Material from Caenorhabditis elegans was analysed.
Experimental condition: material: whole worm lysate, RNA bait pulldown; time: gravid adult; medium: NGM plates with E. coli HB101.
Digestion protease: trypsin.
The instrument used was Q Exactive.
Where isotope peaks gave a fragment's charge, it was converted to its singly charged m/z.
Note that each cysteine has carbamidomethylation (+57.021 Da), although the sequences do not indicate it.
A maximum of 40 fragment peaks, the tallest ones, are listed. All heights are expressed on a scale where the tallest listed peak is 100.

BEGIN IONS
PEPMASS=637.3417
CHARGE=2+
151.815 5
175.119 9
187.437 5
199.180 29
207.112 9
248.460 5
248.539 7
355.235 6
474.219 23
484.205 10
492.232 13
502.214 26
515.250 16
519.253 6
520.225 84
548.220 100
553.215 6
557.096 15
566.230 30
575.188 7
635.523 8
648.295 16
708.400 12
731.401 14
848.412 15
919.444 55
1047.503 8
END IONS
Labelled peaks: 175.119 is y1 +R | 519.253 is y4 +DTQ | 648.295 is y5 +E | 848.412 is y7 +SL | 919.444 is y8 +A | 1047.503 is y9 +Q | 355.235 is b3 +ILQ | 515.250 is y9-H2O(2+) | 199.180 is a2
Rank 1: ILQASLEDTQR (very high)
Molecular formula: C53H92N16O20; Mass error: +1.2 ppm; Bonds covered: 6 of 10; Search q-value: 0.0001; Measured neutral mass: 1272.669 Da; Residues the ladder does not order: S5-L6, D8-Q10